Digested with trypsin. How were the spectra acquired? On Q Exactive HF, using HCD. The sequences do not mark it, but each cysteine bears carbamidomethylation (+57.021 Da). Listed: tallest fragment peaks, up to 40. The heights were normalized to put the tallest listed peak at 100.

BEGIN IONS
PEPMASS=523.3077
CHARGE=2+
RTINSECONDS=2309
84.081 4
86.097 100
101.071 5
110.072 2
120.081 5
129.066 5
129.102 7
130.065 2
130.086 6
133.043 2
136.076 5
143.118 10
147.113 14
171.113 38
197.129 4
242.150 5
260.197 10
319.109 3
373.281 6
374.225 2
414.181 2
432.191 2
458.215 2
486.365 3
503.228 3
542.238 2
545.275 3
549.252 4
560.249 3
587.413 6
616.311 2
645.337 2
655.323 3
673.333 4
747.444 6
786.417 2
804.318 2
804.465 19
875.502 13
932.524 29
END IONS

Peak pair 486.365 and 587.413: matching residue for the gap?
The observed gap, 101.048, agrees with the residue mass of threonine (T), 101.048.

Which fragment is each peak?
mz,ion
147.113,y1
260.197,y2
373.281,y3
486.365,y4
587.413,y5
747.444,y6
374.225,y6 2+
804.465,y7
875.502,y8
932.524,y9
171.113,b2
242.150,b3
560.249,b6
673.333,b7
786.417,b8
129.102,y1-H2O
130.086,y1-NH3
542.238,b6-H2O
655.323,b7-H2O
143.118,a2
645.337,a7
101.071,int(GA-CO)
129.066,int(GA)
319.109,int(GCT)
432.191,int(GCTL)
84.081,K-NH3 immonium
86.097,L/I immonium
133.043,C(cam) immonium

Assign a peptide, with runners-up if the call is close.
LGAGCTLILK (0.99)

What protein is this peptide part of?
NAD-dependent succinate-semialdehyde dehydrogenase (gabD4, Q0JZI5), residues 165 to 174.

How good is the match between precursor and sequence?
+0.7 ppm, based on a calculated m/z of 523.3074.

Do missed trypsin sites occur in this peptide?
Zero.